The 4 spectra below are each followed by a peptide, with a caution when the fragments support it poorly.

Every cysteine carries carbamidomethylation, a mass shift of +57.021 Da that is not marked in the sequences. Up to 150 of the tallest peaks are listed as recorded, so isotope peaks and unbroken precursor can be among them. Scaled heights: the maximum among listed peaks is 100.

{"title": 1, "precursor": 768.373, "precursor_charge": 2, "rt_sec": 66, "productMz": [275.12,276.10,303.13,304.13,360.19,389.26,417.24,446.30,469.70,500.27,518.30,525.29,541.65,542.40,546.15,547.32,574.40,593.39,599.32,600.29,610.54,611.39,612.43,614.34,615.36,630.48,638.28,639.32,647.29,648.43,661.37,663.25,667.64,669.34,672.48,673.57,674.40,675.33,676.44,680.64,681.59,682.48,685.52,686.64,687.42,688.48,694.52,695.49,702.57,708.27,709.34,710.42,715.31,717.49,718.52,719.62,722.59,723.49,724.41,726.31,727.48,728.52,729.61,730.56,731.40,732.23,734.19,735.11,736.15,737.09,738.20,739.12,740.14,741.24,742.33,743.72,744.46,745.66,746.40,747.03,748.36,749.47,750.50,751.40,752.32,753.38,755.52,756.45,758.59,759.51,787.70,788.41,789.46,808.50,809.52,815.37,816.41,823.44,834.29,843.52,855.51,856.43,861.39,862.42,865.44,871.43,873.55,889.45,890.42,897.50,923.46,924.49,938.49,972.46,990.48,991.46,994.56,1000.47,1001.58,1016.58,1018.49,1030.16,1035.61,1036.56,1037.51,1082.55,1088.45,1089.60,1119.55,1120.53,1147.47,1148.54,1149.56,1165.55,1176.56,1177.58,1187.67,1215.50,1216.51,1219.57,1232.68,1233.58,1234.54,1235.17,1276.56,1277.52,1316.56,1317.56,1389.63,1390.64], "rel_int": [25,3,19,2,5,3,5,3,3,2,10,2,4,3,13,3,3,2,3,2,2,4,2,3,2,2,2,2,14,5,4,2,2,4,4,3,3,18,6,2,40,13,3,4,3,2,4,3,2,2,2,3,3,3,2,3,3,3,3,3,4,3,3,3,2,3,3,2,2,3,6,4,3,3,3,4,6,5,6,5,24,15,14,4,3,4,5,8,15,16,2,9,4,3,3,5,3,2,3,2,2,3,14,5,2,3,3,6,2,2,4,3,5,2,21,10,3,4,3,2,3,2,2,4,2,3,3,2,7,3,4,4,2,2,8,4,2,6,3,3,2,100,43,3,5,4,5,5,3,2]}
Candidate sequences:
1) (+26)-YLGGEELTEEEIK [85%]
Peaks accounted for:
275.12  a2
303.13  b2
360.19  b3
417.24  b4
500.27  y4-18
518.30  y4
546.15  b5
547.32  b5 isotope
647.29  y5
648.43  y5 isotope
675.33  b6
676.44  b6 isotope
748.36  y6
749.47  y6 isotope
759.51  prec-18^2+
788.41  b7
789.46  b7 isotope
861.39  y7
862.42  y7 isotope
871.43  b8-18
889.45  b8
890.42  b8 isotope
972.46  y8-18
990.48  y8
991.46  y8 isotope
1000.47  b9-18
1001.58  b9-18 isotope
1018.49  b9
1147.47  b10
1148.54  b10 isotope
1176.56  y10
1177.58  y10 isotope
1233.58  y11
1234.54  y11 isotope
1276.56  b11
1277.52  b11 isotope
1389.63  b12
1390.64  b12 isotope

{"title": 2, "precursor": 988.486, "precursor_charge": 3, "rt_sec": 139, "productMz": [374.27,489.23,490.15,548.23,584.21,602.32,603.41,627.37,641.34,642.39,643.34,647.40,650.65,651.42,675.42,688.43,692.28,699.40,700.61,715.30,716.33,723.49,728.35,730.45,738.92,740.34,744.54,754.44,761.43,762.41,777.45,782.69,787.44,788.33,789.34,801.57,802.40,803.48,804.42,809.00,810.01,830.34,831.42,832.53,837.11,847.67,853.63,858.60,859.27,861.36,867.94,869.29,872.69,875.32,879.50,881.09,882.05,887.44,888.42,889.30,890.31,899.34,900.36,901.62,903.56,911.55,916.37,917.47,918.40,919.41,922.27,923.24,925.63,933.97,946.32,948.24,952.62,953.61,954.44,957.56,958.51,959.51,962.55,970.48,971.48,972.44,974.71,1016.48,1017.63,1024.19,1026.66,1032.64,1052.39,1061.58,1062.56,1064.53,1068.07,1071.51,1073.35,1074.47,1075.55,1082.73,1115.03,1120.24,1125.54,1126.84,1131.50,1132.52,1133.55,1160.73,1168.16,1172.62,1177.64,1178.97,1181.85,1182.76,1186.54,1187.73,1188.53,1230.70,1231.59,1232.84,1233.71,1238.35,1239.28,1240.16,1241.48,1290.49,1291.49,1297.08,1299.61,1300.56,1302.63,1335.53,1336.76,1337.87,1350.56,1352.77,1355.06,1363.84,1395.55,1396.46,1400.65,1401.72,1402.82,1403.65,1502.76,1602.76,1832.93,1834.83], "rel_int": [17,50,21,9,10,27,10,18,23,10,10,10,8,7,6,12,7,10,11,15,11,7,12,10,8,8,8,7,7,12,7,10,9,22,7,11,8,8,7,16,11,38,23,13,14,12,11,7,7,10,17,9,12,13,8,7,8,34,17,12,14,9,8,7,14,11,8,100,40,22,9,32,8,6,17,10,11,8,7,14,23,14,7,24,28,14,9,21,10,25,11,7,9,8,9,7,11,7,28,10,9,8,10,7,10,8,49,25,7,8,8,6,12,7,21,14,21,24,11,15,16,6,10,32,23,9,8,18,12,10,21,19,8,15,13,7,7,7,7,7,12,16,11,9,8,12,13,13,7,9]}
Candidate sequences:
1) (ac)-VLDDTMAVADILTSM(ox)VVDVSDLLDQAR [75%]
Peaks accounted for:
374.27  y3
489.23  y4
490.15  y4 isotope
602.32  y5
603.41  y5 isotope
715.30  y6
738.92  y13^2+
744.54  b14^2+
788.33  b7
789.34  b7 isotope
809.00  b15-18^2+
830.34  y7
831.42  y7 isotope
858.60  b16-18^2+
887.44  b8
888.42  b8 isotope
917.47  y8
918.40  y8 isotope
946.32  y17^2+
958.51  b9
959.51  b9 isotope
974.71  b18^2+
1016.48  y9
1017.63  y9 isotope
1024.19  b19^2+
1131.50  y10
1132.52  y10 isotope
1172.62  b22-18^2+
1181.85  b22^2+
1186.54  b11
1230.70  y11
1238.35  b23^2+
1299.61  b12
1300.56  b12 isotope
1355.06  y25^2+
1400.65  b13
1401.72  b13 isotope
1832.93  b17

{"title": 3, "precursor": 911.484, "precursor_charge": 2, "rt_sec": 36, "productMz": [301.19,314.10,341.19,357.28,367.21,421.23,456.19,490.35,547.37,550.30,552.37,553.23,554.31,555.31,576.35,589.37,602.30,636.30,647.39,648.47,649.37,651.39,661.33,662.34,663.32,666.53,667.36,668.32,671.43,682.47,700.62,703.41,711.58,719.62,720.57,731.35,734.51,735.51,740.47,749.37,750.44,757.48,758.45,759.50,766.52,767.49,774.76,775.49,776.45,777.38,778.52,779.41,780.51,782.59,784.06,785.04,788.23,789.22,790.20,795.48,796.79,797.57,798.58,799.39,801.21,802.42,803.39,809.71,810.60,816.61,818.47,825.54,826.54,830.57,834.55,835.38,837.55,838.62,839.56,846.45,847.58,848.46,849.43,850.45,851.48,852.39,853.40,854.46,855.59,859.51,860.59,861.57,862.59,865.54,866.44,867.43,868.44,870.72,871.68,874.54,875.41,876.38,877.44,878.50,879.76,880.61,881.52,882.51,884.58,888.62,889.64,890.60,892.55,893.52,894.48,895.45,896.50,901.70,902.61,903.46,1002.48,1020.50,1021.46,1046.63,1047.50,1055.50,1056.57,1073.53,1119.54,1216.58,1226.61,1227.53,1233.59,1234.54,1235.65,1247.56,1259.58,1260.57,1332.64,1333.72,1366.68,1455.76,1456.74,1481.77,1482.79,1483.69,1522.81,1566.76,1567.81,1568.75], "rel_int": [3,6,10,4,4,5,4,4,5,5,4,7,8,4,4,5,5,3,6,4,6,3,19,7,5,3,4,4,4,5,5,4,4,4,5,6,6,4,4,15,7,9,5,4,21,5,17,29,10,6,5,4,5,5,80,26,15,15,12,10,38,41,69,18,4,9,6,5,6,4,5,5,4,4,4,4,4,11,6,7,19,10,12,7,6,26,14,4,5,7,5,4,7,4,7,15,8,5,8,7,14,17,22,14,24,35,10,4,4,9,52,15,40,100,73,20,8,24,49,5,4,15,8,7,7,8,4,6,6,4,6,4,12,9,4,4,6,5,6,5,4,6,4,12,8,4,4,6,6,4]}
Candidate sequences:
1) (+26)-TKPHVNVGTIGHVDHGK [25%]
Peaks accounted for:
341.19  y3
456.19  y4
490.35  b4
589.37  b5
703.41  b6
731.35  y7-18
749.37  y7
750.44  y7 isotope
784.06  y15^2+
802.42  b7
838.62  b16^2+
859.51  b8
862.59  y8
902.61  prec-18^2+
1002.48  y10-18
1020.50  y10
1021.46  y10 isotope
1055.50  b10-18
1073.53  b10
1119.54  y11
1216.58  y12-17
1233.59  y12
1234.54  y12 isotope
1332.64  y13
1333.72  y13 isotope
1366.68  b13
1481.77  b14
1482.79  b14 isotope
1566.76  y15
1567.81  y15 isotope

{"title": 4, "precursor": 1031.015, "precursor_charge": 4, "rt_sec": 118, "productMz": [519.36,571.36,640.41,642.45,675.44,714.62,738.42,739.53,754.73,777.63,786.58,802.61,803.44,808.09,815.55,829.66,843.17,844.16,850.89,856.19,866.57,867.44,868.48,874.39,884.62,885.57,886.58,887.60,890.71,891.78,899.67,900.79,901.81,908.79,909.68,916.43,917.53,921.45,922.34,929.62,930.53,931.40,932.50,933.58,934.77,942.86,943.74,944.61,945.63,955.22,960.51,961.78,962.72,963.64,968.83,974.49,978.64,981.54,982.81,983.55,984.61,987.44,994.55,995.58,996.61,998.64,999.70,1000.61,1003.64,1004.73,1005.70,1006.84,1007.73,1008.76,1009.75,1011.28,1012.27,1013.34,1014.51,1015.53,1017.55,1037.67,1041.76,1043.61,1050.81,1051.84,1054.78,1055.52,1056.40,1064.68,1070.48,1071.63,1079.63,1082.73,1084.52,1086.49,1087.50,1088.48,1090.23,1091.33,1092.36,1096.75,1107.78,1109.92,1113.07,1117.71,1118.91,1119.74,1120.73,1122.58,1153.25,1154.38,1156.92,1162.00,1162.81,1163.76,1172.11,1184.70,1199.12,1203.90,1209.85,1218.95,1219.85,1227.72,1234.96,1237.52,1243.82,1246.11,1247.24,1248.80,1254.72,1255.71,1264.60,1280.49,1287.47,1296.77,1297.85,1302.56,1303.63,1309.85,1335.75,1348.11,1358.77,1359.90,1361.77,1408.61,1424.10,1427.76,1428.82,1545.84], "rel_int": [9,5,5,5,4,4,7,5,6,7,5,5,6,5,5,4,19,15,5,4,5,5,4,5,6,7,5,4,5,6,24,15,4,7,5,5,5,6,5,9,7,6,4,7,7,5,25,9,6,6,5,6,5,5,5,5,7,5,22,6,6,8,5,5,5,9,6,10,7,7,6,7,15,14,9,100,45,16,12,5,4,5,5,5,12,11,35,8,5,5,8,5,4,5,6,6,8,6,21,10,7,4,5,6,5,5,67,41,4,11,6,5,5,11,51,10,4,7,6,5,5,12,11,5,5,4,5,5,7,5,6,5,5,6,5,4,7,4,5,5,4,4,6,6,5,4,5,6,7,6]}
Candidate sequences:
1) LAVVSTANQ(deam)DSPLMGEAISGASGFPILGLDVWEHAYYLK [45%]
2) LAVVSTAN(deam)QDSPLMGEAISGASGFPILGLDVWEHAYYLK [30%]
Peaks accounted for, assuming the first:
571.36  b6
642.45  b7
943.74  b19^2+
982.81  y16^2+
998.64  b21-18^2+
1000.61  b10
1007.73  b21^2+
1011.28  y17^2+
1050.81  b22^2+
1054.78  y18^2+
1087.50  b11
1088.48  b11 isotope
1090.23  y19^2+
1118.91  y20^2+
1122.58  y31^3+
1162.00  y21^2+
1218.95  y22^2+

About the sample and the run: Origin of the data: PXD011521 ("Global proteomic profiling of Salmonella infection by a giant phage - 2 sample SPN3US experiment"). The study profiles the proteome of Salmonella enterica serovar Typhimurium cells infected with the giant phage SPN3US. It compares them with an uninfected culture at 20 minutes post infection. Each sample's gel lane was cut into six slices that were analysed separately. The protein sample was treated with trypsin for digestion. Spectra from LTQ Orbitrap Velos. Fragment masses are of low resolution, good to about 0.5 m/z.